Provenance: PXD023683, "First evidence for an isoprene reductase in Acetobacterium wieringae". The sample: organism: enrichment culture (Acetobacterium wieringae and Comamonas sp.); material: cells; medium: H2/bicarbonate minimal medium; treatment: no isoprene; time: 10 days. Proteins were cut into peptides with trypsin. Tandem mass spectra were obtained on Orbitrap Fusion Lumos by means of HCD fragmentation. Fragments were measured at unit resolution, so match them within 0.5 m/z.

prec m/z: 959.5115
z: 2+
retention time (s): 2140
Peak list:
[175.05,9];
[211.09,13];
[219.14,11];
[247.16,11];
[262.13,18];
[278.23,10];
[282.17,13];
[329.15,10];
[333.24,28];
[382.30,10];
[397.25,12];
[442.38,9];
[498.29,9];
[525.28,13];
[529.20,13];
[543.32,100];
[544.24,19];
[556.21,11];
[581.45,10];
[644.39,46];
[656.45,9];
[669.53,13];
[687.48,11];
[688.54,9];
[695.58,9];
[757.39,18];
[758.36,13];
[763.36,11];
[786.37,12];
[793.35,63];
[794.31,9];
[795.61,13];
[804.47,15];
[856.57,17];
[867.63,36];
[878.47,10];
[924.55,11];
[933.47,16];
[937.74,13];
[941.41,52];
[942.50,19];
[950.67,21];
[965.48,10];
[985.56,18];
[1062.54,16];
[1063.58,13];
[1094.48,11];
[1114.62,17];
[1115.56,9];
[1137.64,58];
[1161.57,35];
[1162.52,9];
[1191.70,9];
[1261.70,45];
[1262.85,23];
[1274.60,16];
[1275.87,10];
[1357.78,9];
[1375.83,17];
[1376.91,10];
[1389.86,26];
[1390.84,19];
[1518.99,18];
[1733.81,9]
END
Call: ALGSAEKFEEVITPLADK, probability 0.99
Modifications: none; Formula: C86H140N20O29; Monoisotopic mass: 1917.0095 Da; Error: -0.6 ppm; Share of listed intensity explained: 66%; Bonds covered: 12 of 17; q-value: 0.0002; Observed mass: 1917.008 Da; Order taken from the database: A1-L2, G3-S4, A5-E6, P14-L15, D17-K18
Ions assigned: y2 at 262.13; y3 at 333.24; y5 at 543.32; y6 at 644.39; y7 at 757.39; y8 at 856.57; y9 at 985.56; y10 at 1114.62; y11 at 1261.70; y12 at 1389.86; y12^2+ at 695.58; y14^2+ at 795.61; y16 at 1733.81; y16^2+ at 867.63; b4 at 329.15; b6 at 529.20; b8 at 804.47; b9 at 933.47; b10 at 1062.54; b11 at 1161.57; b11^2+ at 581.45; b12 at 1274.60; b13 at 1375.83; b15^2+ at 793.35; y5-18 at 525.28; b5-18 at 382.30; b8-18 at 786.37; b13-18 at 1357.78; precursor-18^2+ at 950.67; y5 isotope at 544.24; b10 isotope at 1063.58; y10 isotope at 1115.56; b11 isotope at 1162.52; y11 isotope at 1262.85; b13 isotope at 1376.91; y12 isotope at 1390.84